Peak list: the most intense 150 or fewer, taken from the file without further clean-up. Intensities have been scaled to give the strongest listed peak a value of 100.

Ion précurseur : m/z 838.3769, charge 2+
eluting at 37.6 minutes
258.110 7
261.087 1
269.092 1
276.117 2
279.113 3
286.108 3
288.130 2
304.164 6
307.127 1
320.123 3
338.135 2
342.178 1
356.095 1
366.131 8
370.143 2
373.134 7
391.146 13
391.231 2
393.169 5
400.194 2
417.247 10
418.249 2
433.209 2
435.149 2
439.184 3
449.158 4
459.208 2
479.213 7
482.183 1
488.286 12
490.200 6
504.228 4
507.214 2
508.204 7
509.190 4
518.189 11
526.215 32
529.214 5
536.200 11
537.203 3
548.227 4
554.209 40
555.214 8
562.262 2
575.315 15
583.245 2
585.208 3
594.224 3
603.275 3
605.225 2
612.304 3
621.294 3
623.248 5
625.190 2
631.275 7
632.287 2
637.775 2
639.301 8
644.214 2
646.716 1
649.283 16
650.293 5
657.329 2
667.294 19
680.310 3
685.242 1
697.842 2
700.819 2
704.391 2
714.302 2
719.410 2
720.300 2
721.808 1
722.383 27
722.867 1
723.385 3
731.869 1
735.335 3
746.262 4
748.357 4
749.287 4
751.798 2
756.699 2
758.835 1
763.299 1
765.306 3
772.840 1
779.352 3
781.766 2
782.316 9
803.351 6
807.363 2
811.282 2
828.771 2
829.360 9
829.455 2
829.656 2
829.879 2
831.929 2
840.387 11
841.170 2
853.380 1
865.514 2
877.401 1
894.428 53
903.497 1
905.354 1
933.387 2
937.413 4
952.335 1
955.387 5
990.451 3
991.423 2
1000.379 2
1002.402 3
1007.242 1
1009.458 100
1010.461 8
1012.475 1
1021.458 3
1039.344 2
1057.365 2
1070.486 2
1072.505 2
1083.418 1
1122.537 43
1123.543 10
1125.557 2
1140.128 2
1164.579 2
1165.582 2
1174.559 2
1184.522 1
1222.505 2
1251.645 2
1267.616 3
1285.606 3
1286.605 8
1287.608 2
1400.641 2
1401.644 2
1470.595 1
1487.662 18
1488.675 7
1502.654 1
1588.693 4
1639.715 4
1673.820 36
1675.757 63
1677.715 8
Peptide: STSDYIDGDFSAIER - near certain, 99%
Modifications: none | Calculated monoisotopic mass: 1674.7373 Da | Precursor mass error: +1.2 ppm | Bonds covered: 11 of 14 | Protein: CarboxypepD_reg-like domain-containing protein (Fjoh_4789, A5FAH9)
Peaks accounted for:
mz,ion
1009.46,y9
894.43,y8
1122.54,y10
554.21,b5
526.22,a5
722.38,y6
667.29,b6
1487.66,y13
649.28,b6-H2O
575.32,y5
391.15,b4
488.29,y4
536.20,b5-H2O
1123.54,y10 isotope
417.25,y3
782.32,b7
366.13,int. SDY
639.30,a6
1010.46,y9 isotope
555.21,b5 isotope
373.13,b4-H2O
1488.68,y13 isotope
258.11,b3-H2O
479.21,int. SDYI
304.16,y2
537.20,b5-H2O isotope
723.39,y6 isotope
320.12,int. GDF
735.34,y13-H2O(2+)
1285.61,y11
1400.64,y12
700.82,y12(2+)
435.15,int. DGDF
418.25,y3 isotope
1401.64,y12 isotope
276.12,b3
1083.42,b10-H2O
877.40,y8-NH3

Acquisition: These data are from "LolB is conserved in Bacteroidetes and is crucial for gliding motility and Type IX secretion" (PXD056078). The sample material stems from Flavobacterium johnsoniae. Digestion enzyme: trypsin. The spectra were recorded on timsTOF Pro.